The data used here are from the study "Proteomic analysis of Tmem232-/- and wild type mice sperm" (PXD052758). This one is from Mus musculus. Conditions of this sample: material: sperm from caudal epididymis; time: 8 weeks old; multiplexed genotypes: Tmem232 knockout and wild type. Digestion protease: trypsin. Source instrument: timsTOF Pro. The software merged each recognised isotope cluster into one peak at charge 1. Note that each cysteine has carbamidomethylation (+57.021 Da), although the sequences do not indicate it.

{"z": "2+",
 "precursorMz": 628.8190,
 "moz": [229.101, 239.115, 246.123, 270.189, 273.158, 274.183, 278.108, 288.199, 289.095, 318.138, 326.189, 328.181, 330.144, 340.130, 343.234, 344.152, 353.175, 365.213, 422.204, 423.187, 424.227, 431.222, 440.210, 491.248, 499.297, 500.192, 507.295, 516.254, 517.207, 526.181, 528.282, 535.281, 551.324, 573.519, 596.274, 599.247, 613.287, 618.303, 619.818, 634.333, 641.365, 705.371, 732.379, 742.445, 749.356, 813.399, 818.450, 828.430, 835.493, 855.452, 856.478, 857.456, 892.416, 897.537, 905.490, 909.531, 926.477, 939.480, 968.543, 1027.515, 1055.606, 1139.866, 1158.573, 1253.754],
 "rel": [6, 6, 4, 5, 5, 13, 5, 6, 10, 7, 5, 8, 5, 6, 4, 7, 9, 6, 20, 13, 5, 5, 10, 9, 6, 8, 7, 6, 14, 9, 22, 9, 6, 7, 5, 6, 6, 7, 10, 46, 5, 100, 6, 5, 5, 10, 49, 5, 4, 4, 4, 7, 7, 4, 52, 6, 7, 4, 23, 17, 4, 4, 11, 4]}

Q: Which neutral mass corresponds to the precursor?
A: With 1.00728 as the proton mass, (m/z − 1.00728) × 2 = 1255.623 Da.

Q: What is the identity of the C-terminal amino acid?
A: K, lysine.

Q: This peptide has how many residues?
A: 10 residues.

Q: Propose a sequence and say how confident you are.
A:
* CQIDVLYFAK | confident

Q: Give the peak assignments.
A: 968.54 y8; 528.28 y4; 517.21 b4; 619.82 prec-H2O²⁺; 289.10 b2; 892.42 b7; 365.21 y3; 599.25 b5-NH3; 641.37 y5; 855.45 y7

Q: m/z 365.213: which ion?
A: The ion observed at m/z 365.213 is y3. It represents the last 3 residues (FAK), charge 1+.

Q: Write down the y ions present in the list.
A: y3, y4, y5, y7 and y8.

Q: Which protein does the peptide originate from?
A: Molybdopterin synthase sulfur carrier subunit (Mocs2, Q9Z224), residues 5 to 14.